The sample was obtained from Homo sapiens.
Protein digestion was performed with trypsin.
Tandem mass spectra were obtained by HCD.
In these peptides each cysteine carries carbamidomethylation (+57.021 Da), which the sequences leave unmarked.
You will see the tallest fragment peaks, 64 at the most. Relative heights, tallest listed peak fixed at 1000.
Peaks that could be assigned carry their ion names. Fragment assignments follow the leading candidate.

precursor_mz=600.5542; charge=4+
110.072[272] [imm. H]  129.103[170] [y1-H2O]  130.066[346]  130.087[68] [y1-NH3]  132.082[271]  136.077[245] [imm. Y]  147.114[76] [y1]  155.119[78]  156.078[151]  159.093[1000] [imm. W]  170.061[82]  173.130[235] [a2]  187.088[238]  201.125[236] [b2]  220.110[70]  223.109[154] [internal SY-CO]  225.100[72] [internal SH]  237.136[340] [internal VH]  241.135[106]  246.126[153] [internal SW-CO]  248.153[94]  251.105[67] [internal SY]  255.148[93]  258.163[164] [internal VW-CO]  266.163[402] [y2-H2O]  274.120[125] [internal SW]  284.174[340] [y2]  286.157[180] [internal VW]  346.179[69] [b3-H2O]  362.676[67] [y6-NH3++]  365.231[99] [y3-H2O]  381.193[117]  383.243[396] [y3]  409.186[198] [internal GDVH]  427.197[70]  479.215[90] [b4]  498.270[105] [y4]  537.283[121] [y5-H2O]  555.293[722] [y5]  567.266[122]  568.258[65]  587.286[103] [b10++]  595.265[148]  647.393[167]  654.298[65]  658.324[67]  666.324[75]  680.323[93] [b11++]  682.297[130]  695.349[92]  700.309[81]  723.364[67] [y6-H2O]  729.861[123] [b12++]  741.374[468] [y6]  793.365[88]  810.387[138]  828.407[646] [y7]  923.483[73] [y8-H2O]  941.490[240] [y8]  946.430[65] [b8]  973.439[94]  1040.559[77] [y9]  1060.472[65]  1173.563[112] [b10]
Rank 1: LSYDKSHDQVWVLSWGDVHK - confident, 99%
Formula: C110H159N29O32
Source protein: Follistatin-related protein 4 (FSTL4, Q6MZW2)
Organism: Homo sapiens
Observed mass: 2398.188 Da
Order taken from the database: L1-S2, Y3-D4, K5-D8, Q9-V10